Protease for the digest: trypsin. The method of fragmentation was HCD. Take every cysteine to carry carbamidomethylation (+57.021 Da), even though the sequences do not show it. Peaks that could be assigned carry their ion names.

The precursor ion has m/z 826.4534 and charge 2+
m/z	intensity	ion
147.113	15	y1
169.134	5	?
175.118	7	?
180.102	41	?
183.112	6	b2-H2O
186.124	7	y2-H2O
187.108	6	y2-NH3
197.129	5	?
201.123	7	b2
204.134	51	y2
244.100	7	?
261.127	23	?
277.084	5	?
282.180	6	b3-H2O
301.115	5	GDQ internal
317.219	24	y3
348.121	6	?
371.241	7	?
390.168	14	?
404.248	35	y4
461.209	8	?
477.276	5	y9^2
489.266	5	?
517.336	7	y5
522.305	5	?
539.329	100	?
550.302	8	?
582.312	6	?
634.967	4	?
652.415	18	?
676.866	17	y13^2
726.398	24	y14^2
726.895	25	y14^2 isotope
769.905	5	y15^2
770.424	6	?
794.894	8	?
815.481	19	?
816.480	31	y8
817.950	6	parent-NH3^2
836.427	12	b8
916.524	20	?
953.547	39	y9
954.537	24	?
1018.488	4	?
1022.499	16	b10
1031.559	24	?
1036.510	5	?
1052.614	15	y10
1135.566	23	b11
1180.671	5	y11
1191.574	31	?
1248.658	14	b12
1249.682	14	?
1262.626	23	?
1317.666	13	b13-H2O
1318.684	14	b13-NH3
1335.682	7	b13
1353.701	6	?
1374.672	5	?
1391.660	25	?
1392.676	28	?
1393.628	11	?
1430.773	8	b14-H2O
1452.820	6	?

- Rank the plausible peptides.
  LSVGDQVHGEILSIGK, probability 99%
Another precursor seems to contribute: LM[+15.9949]EACDTYIPAPVR/2 at m/z 826.40, with 175.118 -> y1; 261.127 -> b2; 371.241 -> y3; 390.168 -> b3; 461.209 -> b4; 539.329 -> y5; 652.415 -> y6; 815.481 -> y7; 916.524 -> y8; 1031.559 -> y9; 1262.626 -> y11; 1391.660 -> y12